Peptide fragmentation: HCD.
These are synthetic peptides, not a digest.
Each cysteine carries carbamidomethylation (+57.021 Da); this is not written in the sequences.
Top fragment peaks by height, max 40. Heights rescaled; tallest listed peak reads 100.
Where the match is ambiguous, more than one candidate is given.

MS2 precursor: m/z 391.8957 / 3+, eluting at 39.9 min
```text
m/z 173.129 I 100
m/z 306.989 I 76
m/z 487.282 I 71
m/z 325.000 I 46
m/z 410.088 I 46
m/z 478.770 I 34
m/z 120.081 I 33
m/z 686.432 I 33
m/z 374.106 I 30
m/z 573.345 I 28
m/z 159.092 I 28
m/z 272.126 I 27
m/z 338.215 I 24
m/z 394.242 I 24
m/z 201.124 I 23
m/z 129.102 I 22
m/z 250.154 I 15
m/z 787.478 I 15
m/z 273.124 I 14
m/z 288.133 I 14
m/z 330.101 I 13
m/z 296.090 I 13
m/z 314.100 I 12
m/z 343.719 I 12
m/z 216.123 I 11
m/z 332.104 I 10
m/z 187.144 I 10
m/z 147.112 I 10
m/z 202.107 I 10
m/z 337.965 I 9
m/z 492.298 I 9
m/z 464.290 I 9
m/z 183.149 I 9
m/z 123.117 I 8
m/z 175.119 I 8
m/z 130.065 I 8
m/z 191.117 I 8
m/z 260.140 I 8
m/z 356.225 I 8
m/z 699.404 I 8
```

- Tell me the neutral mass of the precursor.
  With 1.00728 as the proton mass, (m/z − 1.00728) × 3 = 1172.665 Da.

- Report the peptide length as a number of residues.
  10 residues.

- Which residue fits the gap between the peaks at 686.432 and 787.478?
  Delta = 101.046; match: threonine (T) (residue mass 101.048).

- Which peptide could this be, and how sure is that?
  * SLWTLAQARK (99%)

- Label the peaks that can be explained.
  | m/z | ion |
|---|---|
| 129.10 | y1-H2O |
| 147.11 | y1 |
| 159.09 | W immonium |
| 173.13 | a2 |
| 201.12 | b2 |
| 260.14 | int WT-CO |
| 288.13 | int WT |
| 343.72 | y6^2 |
| 394.24 | y7^2 |
| 478.77 | y8-NH3^2 |
| 487.28 | y8^2 |
| 573.35 | y5 |
| 686.43 | y6 |
| 787.48 | y7 |